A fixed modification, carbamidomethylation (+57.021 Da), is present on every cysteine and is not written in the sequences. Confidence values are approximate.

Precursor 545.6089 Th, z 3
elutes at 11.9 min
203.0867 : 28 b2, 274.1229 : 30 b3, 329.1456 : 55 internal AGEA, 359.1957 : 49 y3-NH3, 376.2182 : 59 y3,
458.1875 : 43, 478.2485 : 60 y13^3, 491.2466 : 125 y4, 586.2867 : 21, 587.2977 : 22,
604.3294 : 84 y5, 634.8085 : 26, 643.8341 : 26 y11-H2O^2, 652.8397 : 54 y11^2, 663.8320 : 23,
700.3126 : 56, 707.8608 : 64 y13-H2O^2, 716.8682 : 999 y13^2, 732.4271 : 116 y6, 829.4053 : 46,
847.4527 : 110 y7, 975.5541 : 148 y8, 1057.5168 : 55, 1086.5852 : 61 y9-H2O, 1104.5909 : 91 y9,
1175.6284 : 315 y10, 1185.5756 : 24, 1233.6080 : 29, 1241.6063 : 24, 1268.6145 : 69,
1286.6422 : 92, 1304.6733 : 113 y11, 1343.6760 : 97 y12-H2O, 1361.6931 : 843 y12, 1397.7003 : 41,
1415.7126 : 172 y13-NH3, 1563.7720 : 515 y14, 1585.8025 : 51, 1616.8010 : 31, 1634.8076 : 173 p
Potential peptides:
  AMAGEAEKDKLDQTK	99%
Modified residues: none
Chemical formula: C67H115N19O26S
Calculated mass: 1633.7981 Da
Cleavages seen: 12 of 14
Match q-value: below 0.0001
Source protein: Parvulin-like PPIase (BruAb1_1919, Q57AV6)

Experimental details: In terms of species, the sample is from Brucella abortus. Cells lysed with DDM buffer and sonicated; avidin blocking; MpcA-StrepTag affinity purification on MagStrep XT beads; FASP tryptic digestion; LC-MS/MS on a timsTOF Pro. The protease used was trypsin. Instrument: timsTOF Pro.